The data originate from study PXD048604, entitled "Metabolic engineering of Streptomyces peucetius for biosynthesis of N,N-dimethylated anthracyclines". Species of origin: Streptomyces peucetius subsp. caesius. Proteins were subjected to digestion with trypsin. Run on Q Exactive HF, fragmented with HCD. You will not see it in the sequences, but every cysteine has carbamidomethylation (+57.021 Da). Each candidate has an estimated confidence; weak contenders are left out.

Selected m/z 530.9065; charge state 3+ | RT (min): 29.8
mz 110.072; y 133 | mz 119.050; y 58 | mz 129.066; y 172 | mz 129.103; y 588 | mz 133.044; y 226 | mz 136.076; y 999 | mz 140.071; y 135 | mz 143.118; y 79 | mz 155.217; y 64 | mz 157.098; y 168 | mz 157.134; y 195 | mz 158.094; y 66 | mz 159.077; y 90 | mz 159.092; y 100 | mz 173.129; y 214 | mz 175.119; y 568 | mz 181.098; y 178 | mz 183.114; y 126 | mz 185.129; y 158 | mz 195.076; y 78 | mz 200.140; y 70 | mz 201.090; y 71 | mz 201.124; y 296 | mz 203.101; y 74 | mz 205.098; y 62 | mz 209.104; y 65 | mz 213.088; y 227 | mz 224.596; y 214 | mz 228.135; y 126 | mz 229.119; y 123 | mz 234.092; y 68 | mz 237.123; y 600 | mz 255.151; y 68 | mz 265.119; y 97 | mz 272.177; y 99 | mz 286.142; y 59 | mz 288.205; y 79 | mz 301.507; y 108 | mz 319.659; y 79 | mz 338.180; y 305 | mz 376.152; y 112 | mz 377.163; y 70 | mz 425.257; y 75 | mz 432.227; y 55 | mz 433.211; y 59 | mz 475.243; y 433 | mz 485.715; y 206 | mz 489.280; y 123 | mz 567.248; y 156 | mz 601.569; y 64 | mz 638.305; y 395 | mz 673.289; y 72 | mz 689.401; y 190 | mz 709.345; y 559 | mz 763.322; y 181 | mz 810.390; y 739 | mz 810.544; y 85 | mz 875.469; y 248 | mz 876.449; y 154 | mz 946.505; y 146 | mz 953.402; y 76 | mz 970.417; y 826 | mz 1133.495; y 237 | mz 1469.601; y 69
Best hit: AGVETYCTAYHYR [very high]
Elemental formula: C70H99N19O22S | Theoretical neutral mass: 1589.6933 Da | Precursor error: +2.8 ppm | Explained intensity: 68% | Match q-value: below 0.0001 | Neutral mass: 1589.698 Da
Peaks accounted for: 175.119 = y1 +R, 338.180 = y2 +Y, 475.243 = y3 +H, 638.305 = y4 +Y, 319.659 = y4++, 709.345 = y5 +A, 810.390 = y6 +T, 970.417 = y7 +C, 485.715 = y7++, 1133.495 = y8 +Y, 567.248 = y8++, 129.066 = b2 +AG, 228.135 = b3 +V, 953.402 = b9, 158.094 = y1-NH3, 673.289 = y10-H2O++, 763.322 = b7-H2O, 200.140 = a3, 129.103 = int(GV-CO), 157.098 = int(GV), 201.124 = int(VE-CO), 229.119 = int(VE), 237.123 = int(TY-CO), 265.119 = int(TY), 286.142 = int(GVE), 110.072 = imm. H, 133.044 = imm. C(cam), 136.076 = imm. Y